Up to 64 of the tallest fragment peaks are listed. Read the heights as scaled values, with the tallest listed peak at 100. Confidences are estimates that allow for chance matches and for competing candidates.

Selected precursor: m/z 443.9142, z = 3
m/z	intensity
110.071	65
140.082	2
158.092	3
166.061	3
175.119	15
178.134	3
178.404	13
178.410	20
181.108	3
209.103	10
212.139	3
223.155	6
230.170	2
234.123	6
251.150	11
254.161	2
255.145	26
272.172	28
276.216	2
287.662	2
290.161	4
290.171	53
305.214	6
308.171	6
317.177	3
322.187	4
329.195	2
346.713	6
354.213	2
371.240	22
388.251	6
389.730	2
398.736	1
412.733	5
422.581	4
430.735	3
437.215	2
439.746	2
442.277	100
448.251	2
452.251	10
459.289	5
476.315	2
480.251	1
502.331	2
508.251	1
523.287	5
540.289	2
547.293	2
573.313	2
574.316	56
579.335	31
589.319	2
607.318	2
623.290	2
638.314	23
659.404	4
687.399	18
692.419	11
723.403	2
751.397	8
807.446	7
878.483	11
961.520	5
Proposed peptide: [+304.2071]-M[+15.9949]ADLHAVPR
Confidence: 99%
Modified residues: a TMTpro tag on the N-terminus and oxidation on M1
Mass error: +0.9 ppm
Matched intensity: 84%
Cleavages seen: 8 of 8
Protein match: Dihydropyrimidinase-related protein 3 (DPYSL3, Q14195)
Residues: 488-496
Protein's organism: Homo sapiens
Assigned peaks:
ion	m/z
y4	442.277
imm(H)	110.071
b3-64	574.316
y5^2+	290.171
y5	579.335
y2	272.172
y2-17	255.145
b3	638.314
y3	371.240
b4-64	687.399
y1	175.119
y6	692.419
y8	878.483
int(LH)	251.150
int(HA)	209.103
b1	452.251
b4	751.397
y7	807.446
y6^2+	346.713
tag ion	305.214
int(LH-28)	223.155
int(HAV)	308.171
b2-64	459.289
b2	523.287
p-64^3+	422.581
int(LHA)	322.187
int(HA-28)	181.108
y1-17	158.092
y8-18^2+	430.735
a4	723.403
int(ADLH)	437.215
y3-17	354.213
y8^2+	439.746
y2-18	254.161
b6^2+	480.251

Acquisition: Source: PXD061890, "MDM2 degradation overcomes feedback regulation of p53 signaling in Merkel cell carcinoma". Organism of origin: Homo sapiens. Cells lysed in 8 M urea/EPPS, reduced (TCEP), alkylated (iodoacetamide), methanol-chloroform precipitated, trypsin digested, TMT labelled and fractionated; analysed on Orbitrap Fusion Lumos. The protease used was trypsin. Setup: Orbitrap Fusion Lumos, HCD.